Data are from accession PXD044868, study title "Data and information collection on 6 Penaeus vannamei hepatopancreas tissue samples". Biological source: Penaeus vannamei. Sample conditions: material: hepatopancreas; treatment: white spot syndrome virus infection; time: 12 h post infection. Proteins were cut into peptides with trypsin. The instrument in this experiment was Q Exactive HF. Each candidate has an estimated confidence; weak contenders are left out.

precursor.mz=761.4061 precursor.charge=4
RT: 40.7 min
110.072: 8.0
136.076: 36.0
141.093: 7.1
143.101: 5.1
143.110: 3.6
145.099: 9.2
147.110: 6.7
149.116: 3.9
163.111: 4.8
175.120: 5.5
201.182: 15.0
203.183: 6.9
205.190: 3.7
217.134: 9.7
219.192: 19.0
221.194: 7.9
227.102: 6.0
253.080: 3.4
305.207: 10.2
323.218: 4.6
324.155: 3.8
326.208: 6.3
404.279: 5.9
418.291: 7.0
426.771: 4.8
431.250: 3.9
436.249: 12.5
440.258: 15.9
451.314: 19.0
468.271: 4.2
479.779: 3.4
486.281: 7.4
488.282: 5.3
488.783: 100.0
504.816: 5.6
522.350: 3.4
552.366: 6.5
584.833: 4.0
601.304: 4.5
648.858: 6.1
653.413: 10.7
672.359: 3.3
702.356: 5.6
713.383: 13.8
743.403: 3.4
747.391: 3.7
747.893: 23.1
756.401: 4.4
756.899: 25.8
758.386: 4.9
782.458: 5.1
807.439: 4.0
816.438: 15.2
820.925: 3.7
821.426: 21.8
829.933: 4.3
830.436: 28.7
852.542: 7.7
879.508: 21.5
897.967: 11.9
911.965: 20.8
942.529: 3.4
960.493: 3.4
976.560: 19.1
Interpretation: (+304.21)-K(+304.21)DGVC(+57.02)QESFYPFPPETTK(+304.21)
How sure: 99%
Mods: an iTRAQ 8-plex tag on the N-terminus, an iTRAQ 8-plex tag on K1, carbamidomethylation on C5 and an iTRAQ 8-plex tag on K18; Chemical formula: C117[13C]21H212N31[15N]3O40S; Monoisotopic mass: 3041.5936 Da; Mass error: +0.5 ppm; Intensity explained: 62%; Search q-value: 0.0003; Measured neutral mass: 3041.595 Da; Residues the ladder does not order: K1-D2, G3-V4
Assigned peaks:
110.072: 8.0 [n/a]
136.076: 36.0 [Imm-Y]
141.093: 7.1 [n/a]
143.101: 5.1 [n/a]
143.110: 3.6 [n/a]
145.099: 9.2 [n/a]
147.110: 6.7 [n/a]
149.116: 3.9 [n/a]
163.111: 4.8 [n/a]
175.120: 5.5 [n/a]
201.182: 15.0 [n/a]
203.183: 6.9 [n/a]
205.190: 3.7 [n/a]
217.134: 9.7 [n/a]
219.192: 19.0 [n/a]
221.194: 7.9 [n/a]
227.102: 6.0 [int. PE]
253.080: 3.4 [n/a]
305.207: 10.2 [n/a]
323.218: 4.6 [n/a]
324.155: 3.8 [int. PPE]
326.208: 6.3 [n/a]
404.279: 5.9 [n/a]
418.291: 7.0 [n/a]
426.771: 4.8 [b2 2+]
431.250: 3.9 [y5-H2O 2+]
436.249: 12.5 [n/a]
440.258: 15.9 [y5 2+]
451.314: 19.0 [y1]
468.271: 4.2 [n/a]
479.779: 3.4 [y6-H2O 2+]
486.281: 7.4 [n/a]
488.282: 5.3 [n/a]
488.783: 100.0 [y6 2+]
504.816: 5.6 [b4 2+]
522.350: 3.4 [n/a]
552.366: 6.5 [y2]
584.833: 4.0 [b5 2+]
601.304: 4.5 [n/a]
648.858: 6.1 [b6 2+]
653.413: 10.7 [y3]
672.359: 3.3 [n/a]
702.356: 5.6 [n/a]
713.383: 13.8 [b7 2+]
743.403: 3.4 [n/a]
747.391: 3.7 [n/a]
747.893: 23.1 [b8-H2O 2+]
756.401: 4.4 [n/a]
756.899: 25.8 [b8 2+]
758.386: 4.9 [n/a]
782.458: 5.1 [y4]
807.439: 4.0 [n/a]
816.438: 15.2 [n/a]
820.925: 3.7 [n/a]
821.426: 21.8 [b9-H2O 2+]
829.933: 4.3 [n/a]
830.436: 28.7 [b9 2+]
852.542: 7.7 [b2]
879.508: 21.5 [y5]
897.967: 11.9 [n/a]
911.965: 20.8 [b10 2+]
942.529: 3.4 [n/a]
960.493: 3.4 [b11 2+]
976.560: 19.1 [y6]